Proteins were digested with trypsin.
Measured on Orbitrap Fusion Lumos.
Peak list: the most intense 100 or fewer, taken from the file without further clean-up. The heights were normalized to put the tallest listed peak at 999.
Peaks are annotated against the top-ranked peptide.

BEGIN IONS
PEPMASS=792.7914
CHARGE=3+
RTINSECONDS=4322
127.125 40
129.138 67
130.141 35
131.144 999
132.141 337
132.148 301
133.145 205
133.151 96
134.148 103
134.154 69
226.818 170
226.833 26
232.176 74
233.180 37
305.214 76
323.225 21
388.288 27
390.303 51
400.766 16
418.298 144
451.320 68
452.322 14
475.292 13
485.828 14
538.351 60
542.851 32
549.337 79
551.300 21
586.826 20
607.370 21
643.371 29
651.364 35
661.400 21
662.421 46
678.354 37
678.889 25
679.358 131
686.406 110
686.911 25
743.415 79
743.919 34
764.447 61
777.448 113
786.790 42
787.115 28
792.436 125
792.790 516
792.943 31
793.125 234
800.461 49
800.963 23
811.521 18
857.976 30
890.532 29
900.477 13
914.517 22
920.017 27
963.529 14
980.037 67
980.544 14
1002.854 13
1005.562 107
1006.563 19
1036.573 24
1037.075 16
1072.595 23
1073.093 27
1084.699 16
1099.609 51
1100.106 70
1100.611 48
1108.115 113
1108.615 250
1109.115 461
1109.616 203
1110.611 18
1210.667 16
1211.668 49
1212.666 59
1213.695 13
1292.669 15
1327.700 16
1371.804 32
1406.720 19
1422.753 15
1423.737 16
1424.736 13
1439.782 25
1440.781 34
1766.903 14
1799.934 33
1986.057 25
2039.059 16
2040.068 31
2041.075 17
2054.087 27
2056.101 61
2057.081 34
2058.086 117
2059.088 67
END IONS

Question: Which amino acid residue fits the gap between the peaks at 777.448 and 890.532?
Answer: Gap: 113.084 | Match: leucine or isoleucine (L/I) | Residue mass: 113.084

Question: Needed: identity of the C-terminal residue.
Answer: Lysine, symbol K.

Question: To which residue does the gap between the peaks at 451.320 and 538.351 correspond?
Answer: Observed difference: 87.031. Matching residue: serine (S). Residue mass: 87.032.

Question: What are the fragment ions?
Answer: 451.320 [y(1)], 538.351 [y(2)], 485.828 [y(3)++], 1084.699 [y(4)], 542.851 [y(4)++], 607.370 [y(5)++], 1371.804 [y(7)], 686.406 [y(7)++], 800.461 [y(9)++], 857.976 [y(10)++], 914.517 [y(11)++], 980.037 [y(12)++], 418.298 [b(1)], 549.337 [b(2)], 662.421 [b(3)], 777.448 [b(4)], 890.532 [b(5)], 1005.562 [b(6)], 1292.669 [b(9)], 1406.720 [b(10)], 920.017 [b(11)++], 963.529 [b(12)++], 390.303 [a(1)], 786.790 [precursor-H2O+++], 787.115 [precursor-NH3+++], 792.790 [precursor+++], 305.214 [tag ion], 127.125 [reporter], 129.138 [reporter], 130.141 [reporter], 131.144 [reporter], 132.141 [reporter], 132.148 [reporter], 133.145 [reporter], 133.151 [reporter], 134.148 [reporter], 134.154 [reporter], 452.322 [y(1) M+1], 686.911 [y(7)++ M+1], 793.125 [precursor+++ M+1], 800.963 [y(9)++ M+1], 980.544 [y(12)++ M+1], 1006.563 [b(6) M+1]

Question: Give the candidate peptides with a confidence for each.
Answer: (tmtpro)-IMIDLDGTENK(tmtpro)SK(tmtpro)
Certainty: very strong, 99%
Also possible: none close